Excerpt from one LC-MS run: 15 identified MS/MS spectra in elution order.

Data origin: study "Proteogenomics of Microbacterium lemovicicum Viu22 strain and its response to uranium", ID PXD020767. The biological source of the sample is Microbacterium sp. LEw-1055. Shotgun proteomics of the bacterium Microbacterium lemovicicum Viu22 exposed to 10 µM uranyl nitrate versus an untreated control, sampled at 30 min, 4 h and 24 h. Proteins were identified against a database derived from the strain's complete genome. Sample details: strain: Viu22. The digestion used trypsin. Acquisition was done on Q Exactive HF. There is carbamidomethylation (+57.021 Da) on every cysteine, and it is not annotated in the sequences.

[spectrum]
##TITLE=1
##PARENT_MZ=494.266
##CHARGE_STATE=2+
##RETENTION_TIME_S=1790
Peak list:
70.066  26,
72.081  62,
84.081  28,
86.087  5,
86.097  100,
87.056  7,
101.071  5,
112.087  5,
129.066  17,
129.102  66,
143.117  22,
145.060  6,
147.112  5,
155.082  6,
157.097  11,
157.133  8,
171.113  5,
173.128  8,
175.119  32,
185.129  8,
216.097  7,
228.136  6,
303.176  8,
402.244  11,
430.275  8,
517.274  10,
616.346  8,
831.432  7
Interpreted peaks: y1+ = 175.119, y3+ = 303.176, y4+ = 402.244, y5+ = 517.274, y6+ = 616.346, y9+ = 831.432, b2+ = 157.097, a2+ = 129.102, internal-GA-CO = 101.071, internal-GA = 129.066, internal-AV-CO = 143.117, internal-SG = 145.060, internal-AV = 171.113, internal-SGA = 216.097, internal-GAV = 228.136, immonium V = 72.081, immonium R-NH3 = 112.087
Sequence: GVSGAVDVAGR (confidence 99%)

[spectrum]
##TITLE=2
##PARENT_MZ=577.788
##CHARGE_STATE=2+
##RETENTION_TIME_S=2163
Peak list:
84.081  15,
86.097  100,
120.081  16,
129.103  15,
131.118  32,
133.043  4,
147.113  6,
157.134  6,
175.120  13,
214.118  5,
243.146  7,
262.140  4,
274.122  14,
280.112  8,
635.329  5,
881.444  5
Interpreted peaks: y1+ = 147.113, y2+ = 262.140, b2+ = 274.122, y1-H2O+ = 129.103, internal-VN = 214.118, internal-NK = 243.146, immonium K-NH3 = 84.081, immonium L/I = 86.097, immonium F = 120.081, immonium C(cam) = 133.043
Sequence: ICFVNKMDK (confidence 99%)

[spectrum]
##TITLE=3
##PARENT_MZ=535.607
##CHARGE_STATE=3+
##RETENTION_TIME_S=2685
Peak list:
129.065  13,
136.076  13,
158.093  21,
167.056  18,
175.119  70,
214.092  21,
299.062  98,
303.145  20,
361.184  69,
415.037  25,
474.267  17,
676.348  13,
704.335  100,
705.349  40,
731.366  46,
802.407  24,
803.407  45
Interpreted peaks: y1+ = 175.119, y3+ = 361.184, y4+ = 474.267, y6+ = 731.366, y7+ = 802.407, b6+ = 704.335, b7+ = 803.407, y1-NH3+ = 158.093, b2-NH3+ = 303.145, immonium Y = 136.076
Sequence: YRPSAEVAEQLGER (confidence 90%)

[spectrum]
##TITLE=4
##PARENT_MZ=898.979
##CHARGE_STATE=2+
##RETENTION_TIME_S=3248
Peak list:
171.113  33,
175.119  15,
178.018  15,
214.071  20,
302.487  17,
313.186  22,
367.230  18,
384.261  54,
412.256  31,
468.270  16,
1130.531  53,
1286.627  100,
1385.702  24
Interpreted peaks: y1+ = 175.119, y4+ = 468.270, y12+ = 1286.627, y13+ = 1385.702, b2+ = 171.113, b5+ = 412.256, a5+ = 384.261, internal-AAGL = 313.186
Sequence: VAAGLVGVTEETTTGVHR (confidence 90%)

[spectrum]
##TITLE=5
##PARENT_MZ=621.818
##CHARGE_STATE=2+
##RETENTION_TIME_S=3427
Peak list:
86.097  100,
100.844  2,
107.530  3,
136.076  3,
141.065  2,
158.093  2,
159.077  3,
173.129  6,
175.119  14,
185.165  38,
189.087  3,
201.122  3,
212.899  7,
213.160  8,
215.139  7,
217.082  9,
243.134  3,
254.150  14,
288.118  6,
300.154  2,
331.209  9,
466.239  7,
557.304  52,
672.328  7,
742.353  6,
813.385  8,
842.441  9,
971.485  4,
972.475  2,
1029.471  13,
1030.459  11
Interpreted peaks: y1+ = 175.119, y3+ = 331.209, y5+ = 557.304, y6+ = 672.328, y8+ = 842.441, y9+ = 971.485, b2+ = 159.077, y1-NH3+ = 158.093, b2-H2O+ = 141.065, b3-H2O+ = 254.150, internal-SL-CO = 173.129, internal-SL = 201.122, internal-LE-CO = 215.139, internal-LE = 243.134, internal-LEG = 300.154, immonium L/I = 86.097
Sequence: ASLEGIDPEGVR (confidence 99%)
Likely also present: LVSEAFEAGYR (2+), giving b2+ = 213.160, y4+ = 466.239, y6+ = 742.353, y7+ = 813.385, y9+ = 1029.471

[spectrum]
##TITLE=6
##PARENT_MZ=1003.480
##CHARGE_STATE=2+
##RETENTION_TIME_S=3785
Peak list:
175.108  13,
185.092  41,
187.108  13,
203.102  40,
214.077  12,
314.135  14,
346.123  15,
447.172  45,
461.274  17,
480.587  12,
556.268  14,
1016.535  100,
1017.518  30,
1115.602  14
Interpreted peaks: y5+ = 461.274, y10+ = 1016.535, y11+ = 1115.602, b2+ = 203.102, b4+ = 447.172, b2-H2O+ = 185.092, b3-H2O+ = 314.135, a2+ = 175.108, internal-TED = 346.123, internal-PTEEV = 556.268
Sequence: TTEDVDTEVPTEEVAAATK (confidence 90%)

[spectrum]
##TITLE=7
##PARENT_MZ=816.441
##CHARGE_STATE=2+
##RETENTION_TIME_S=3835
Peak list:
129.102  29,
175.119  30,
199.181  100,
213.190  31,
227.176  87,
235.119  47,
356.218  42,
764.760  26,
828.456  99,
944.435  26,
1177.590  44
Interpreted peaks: y1+ = 175.119, y7+ = 828.456, y10+ = 1177.590, b2+ = 227.176, b3+ = 356.218, a2+ = 199.181, internal-PH = 235.119
Sequence: LIEVPHDPDTNIIR (confidence 90%)

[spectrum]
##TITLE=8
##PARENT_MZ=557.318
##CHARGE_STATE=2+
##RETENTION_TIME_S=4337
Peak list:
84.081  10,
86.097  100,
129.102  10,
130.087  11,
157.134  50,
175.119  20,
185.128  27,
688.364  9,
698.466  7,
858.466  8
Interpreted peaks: y1+ = 175.119, y6+ = 688.364, y8+ = 858.466, b2+ = 185.128, a2+ = 157.134, immonium L/I = 86.097
Sequence: ALAGLEELAAR (confidence 90%)

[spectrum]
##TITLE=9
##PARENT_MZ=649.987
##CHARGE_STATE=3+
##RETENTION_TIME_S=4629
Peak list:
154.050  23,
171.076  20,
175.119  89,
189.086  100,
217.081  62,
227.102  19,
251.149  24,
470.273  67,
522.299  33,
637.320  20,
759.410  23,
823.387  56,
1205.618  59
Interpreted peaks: y1+ = 175.119, y4+ = 522.299, y5+ = 637.320, y7+ = 823.387, y11+ = 1205.618, b2+ = 217.081, a2+ = 189.086, internal-LH = 251.149
Sequence: SEEFLHPTAIGEDTFVR (confidence 90%)

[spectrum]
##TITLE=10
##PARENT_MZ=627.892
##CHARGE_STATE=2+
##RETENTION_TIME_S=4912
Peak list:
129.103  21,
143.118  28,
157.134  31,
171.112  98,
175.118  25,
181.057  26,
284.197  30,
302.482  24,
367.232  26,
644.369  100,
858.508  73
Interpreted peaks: y1+ = 175.118, y6+ = 644.369, y8+ = 858.508, b2+ = 171.112, b3+ = 284.197, a2+ = 143.118
Sequence: VAILTLPTTVAR (confidence 90%)

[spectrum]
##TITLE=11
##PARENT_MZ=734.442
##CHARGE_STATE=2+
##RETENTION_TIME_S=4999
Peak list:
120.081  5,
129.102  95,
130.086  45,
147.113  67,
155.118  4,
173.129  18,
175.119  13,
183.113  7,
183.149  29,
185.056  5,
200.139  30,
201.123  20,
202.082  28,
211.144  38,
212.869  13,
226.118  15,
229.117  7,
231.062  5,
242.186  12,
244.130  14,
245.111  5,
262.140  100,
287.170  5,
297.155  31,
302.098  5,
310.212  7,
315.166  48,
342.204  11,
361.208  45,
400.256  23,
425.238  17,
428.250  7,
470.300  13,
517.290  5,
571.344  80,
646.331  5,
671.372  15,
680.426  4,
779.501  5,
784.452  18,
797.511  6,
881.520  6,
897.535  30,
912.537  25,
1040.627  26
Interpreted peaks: y1+ = 147.113, y2+ = 262.140, y3+ = 361.208, y5+ = 571.344, y7+ = 797.511, y8+ = 912.537, y9+ = 1040.627, b2+ = 201.123, b3+ = 315.166, b4+ = 428.250, b6+ = 671.372, b7+ = 784.452, b8+ = 897.535, y1-H2O+ = 129.102, y1-NH3+ = 130.086, y2-H2O+ = 244.130, y2-NH3+ = 245.111, y7-H2O+ = 779.501, b2-H2O+ = 183.113, b3-H2O+ = 297.155, a2+ = 173.129, a3+ = 287.170, a4+ = 400.256, internal-LP-CO = 183.149, internal-SN = 202.082, internal-LP = 211.144, internal-DL = 229.117, internal-IK = 242.186, internal-PIV = 310.212, internal-DLL = 342.204, internal-PIVD = 425.238, internal-IKDL = 470.300
Sequence: ISNIKDLLPIVDK (confidence 99%)

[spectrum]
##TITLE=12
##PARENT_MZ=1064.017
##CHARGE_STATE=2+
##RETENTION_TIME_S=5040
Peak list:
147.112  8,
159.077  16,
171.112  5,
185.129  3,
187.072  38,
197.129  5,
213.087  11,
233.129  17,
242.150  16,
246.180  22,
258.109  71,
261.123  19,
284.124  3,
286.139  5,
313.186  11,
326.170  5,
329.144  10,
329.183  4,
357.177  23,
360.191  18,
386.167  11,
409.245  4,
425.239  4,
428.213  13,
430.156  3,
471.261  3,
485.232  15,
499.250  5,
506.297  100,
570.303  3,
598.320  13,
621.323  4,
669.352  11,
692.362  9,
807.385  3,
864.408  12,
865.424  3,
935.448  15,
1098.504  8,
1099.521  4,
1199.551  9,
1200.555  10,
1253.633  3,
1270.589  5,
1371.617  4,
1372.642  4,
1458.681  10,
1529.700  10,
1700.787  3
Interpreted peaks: y1+ = 147.112, y2+ = 246.180, y3+ = 409.245, y4+ = 506.297, y5+ = 621.323, y6+ = 692.362, y7+ = 807.385, y8+ = 864.408, y9+ = 935.448, y10+ = 1098.504, y11+ = 1199.551, y12+ = 1270.589, y13+ = 1371.617, y14+ = 1458.681, y15+ = 1529.700, b2+ = 187.072, b3+ = 258.109, b4+ = 357.177, b5+ = 428.213, b6+ = 485.232, b7+ = 598.320, b8+ = 669.352, b19-H2O+ = 1700.787, a2+ = 159.077, a4+ = 329.183, internal-AV = 171.112, internal-LA = 185.129, internal-DP = 213.087, internal-PY-CO = 233.129, internal-AAV = 242.150, internal-PY = 261.123, internal-ADP = 284.124, internal-AAVA = 313.186, internal-PYV = 360.191, y11+ 13C = 1200.555
Sequence: DAAVAGLASTATYAGDADPYVK (confidence 99%)

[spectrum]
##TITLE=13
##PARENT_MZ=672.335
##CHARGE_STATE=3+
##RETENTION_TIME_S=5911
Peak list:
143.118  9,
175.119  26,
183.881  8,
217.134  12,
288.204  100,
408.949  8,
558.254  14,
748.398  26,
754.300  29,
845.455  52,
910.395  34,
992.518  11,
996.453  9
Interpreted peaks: y1+ = 175.119, y2+ = 288.204, y6+ = 748.398, y7+ = 845.455, y8+ = 992.518, b7+ = 754.300, b9+ = 910.395, internal-PPFTD = 558.254
Sequence: HEDGSVEVGIFPPFTDIR (confidence 90%)

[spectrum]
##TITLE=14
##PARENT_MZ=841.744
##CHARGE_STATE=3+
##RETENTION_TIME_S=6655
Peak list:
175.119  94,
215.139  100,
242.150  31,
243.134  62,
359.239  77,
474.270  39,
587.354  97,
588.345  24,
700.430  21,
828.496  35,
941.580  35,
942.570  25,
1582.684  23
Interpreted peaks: y1+ = 175.119, y3+ = 359.239, y4+ = 474.270, y5+ = 587.354, y6+ = 700.430, y7+ = 828.496, y8+ = 941.580, b2+ = 243.134, a2+ = 215.139, internal-LQ = 242.150
Sequence: IEDTDAARDSEESYLQLLDALR (confidence 90%)

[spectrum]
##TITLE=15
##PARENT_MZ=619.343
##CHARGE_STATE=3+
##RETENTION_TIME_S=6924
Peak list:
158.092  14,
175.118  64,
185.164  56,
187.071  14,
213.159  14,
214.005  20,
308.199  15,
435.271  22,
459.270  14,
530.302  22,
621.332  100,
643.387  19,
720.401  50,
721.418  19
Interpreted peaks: y1+ = 175.118, y3+ = 435.271, y5+ = 621.332, y6+ = 720.401, b2+ = 213.159, y1-NH3+ = 158.092, a2+ = 185.164, internal-GE = 187.071
Sequence: LVPPLTIGDTEVGEFLR (confidence 90%)